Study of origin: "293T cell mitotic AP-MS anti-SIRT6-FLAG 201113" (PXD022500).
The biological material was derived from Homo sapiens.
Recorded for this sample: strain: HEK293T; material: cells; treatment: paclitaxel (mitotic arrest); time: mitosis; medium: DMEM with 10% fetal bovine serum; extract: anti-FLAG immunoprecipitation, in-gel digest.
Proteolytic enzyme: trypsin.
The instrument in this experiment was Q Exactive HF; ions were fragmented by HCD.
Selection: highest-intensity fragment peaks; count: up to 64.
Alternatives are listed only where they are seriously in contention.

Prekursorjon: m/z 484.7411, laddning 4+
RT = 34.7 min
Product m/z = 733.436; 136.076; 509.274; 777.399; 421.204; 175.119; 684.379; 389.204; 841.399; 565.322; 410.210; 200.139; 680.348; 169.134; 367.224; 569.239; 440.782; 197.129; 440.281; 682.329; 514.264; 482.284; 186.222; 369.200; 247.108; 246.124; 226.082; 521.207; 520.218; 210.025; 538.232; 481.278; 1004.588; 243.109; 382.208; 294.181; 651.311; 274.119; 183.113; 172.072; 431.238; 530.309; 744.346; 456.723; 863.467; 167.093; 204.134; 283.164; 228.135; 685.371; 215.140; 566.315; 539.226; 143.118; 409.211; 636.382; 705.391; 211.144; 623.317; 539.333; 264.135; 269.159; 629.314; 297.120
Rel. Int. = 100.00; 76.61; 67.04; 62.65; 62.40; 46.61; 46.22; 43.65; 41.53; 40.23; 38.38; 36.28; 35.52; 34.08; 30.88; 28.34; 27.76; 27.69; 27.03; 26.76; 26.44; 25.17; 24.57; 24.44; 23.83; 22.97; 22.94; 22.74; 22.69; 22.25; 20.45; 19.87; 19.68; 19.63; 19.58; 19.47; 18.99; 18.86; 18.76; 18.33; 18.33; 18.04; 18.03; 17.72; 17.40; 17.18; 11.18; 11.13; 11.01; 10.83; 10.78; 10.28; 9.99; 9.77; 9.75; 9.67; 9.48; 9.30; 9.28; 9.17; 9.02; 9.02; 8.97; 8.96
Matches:
  QYYTLLNQAPDM(ox)LH(cam)R (90%)
Mods: oxidation on M12 and carbamidomethylation on H14; Cleavages seen: 7 of 14; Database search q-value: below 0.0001; Neutral mass: 1934.935 Da
Fragment annotation: 136.076 = Imm-Y, 175.119 = y1, 264.135 = a2, 274.119 = b2-18, 369.200 = y2, 389.204 = y6-64^2, 421.204 = y6^2, 456.723 = y7^2, 482.284 = y3, 538.232 = b4-18, 565.322 = y4-64, 629.314 = y4, 651.311 = b5-18, 680.348 = y5-64, 744.346 = y5, 777.399 = y6-64, 841.399 = y6